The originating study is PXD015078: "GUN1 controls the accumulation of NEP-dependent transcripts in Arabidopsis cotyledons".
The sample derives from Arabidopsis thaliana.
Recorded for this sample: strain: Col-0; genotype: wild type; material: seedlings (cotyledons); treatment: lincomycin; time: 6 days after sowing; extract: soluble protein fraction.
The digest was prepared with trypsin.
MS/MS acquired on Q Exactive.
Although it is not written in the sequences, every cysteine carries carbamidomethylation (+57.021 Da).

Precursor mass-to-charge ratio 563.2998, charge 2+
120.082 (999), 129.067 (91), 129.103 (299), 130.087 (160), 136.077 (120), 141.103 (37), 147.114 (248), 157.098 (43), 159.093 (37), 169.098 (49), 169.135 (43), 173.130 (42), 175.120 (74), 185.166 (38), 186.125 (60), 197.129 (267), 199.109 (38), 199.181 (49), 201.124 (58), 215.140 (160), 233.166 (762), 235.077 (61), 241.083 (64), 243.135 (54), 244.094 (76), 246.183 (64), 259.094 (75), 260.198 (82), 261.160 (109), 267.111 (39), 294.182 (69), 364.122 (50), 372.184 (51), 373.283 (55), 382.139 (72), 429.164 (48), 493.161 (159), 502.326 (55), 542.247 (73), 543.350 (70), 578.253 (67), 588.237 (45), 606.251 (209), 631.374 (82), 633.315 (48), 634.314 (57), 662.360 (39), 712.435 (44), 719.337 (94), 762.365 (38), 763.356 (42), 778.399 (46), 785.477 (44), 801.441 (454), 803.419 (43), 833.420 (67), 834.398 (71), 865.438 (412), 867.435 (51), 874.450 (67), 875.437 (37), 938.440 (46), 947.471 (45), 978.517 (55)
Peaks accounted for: 147.114 = y1+ +K; 260.198 = y2+ +I; 373.283 = y3+ +I; 502.326 = y4+ +E; 631.374 = y5+ +E; 778.399 = y6+ +M[Oxidation]; 865.438 = y7+ +S; 978.517 = y8+ +I; 261.160 = b2+ +FI; 129.103 = y1-H2O+; 130.087 = y1-NH3+; 801.441 = y7-CH4SO+; 606.251 = b5-H2O+; 233.166 = a2+; 173.130 = internal-IS-CO; 201.124 = internal-IS; 215.140 = internal-EI-CO; 235.077 = internal-SM[Oxidation]; 241.083 = internal-EE-H2O; 243.135 = internal-EI; 259.094 = internal-EE; 364.122 = internal-SM[Oxidation]E; 493.161 = internal-SM[Oxidation]EE; 120.082 = immonium F
Top hit: FISM[Oxidation]EEIIK, near certain
Molecular formula: C51H84N10O16S
Share of listed intensity explained: 66%